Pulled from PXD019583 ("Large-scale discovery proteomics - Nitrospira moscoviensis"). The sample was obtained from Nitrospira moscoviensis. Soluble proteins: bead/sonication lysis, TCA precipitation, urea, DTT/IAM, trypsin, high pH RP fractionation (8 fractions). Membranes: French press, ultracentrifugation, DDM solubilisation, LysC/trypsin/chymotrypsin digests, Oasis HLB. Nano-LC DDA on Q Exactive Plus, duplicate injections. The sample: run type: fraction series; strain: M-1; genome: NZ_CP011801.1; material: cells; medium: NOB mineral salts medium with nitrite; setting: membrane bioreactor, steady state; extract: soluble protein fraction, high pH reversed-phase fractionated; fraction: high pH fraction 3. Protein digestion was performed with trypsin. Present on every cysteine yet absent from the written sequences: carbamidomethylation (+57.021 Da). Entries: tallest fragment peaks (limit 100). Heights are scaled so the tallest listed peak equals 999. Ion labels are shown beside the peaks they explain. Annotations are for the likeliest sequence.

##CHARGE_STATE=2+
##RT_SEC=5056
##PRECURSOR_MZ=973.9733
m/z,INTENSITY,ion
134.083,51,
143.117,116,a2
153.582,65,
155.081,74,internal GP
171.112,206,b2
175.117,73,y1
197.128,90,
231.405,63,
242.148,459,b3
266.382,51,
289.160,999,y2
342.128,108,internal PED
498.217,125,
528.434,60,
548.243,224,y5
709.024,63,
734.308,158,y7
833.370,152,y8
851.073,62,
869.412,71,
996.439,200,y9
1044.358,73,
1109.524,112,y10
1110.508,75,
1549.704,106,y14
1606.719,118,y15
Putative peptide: GLAVGPEDVLYVADSGN(deam)NR, probable, 95%
Mods: deamidation on N17
Theoretical neutral mass: 1945.9381 Da
Intensity explained: 79%
Cleavages seen: 11 of 18
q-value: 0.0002
Source protein: Putative NHL repeat protein (NITMOv2_1342, A0A0K2G9Z7)
Position in protein: 222-240
Residues the ladder does not order: G1-L2, P6-V9, A13-D14, S15-N17